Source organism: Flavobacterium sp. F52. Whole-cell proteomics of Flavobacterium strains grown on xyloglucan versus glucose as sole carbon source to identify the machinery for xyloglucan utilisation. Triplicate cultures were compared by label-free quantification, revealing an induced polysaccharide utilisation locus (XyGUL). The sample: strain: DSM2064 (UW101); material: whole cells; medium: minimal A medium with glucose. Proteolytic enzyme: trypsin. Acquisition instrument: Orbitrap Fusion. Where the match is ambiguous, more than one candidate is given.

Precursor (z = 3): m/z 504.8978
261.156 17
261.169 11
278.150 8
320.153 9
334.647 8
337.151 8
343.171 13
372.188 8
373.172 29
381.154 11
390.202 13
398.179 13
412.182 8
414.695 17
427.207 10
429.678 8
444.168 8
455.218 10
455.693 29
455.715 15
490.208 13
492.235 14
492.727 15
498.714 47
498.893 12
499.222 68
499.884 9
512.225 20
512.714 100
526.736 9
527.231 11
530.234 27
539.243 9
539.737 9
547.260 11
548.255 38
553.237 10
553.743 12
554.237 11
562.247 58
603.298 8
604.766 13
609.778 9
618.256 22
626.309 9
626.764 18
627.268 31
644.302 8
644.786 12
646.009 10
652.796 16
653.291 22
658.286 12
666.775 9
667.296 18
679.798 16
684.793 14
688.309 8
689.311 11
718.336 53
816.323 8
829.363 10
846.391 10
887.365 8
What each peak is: 261.156 -> y2 +NK, 390.202 -> y3 +E, 718.336 -> y6 +DNV, 846.391 -> y7 +Q, 492.235 -> y8++ +H, 652.796 -> y11++ +SFS, 688.309 -> y12++ +A, 530.234 -> b5, 667.296 -> b6 +H, 398.179 -> b7++ +Q, 455.693 -> b8++ +D, 512.714 -> b9++ +N, 562.247 -> b10++ +V, 626.764 -> b11++ +E, 372.188 -> y3-H2O, 373.172 -> y3-NH3, 829.363 -> y7-NH3, 414.695 -> y7-H2O++, 526.736 -> y9-H2O++, 527.231 -> y9-NH3++, 679.798 -> y12-NH3++, 512.225 -> b5-H2O, 553.237 -> b10-H2O++, 553.743 -> b10-NH3++, 618.256 -> b11-NH3++, 498.893 -> p-H2O+++, 499.222 -> p-NH3+++
Call: HASFSHQDNVENK
Confidence: 99%
Other possibilities: -
Modifications: none | Molecular formula: C63H93N21O23 | Precursor mass error: -2.5 ppm | Order not fixed by the main ion series: S3-S5, N12-K13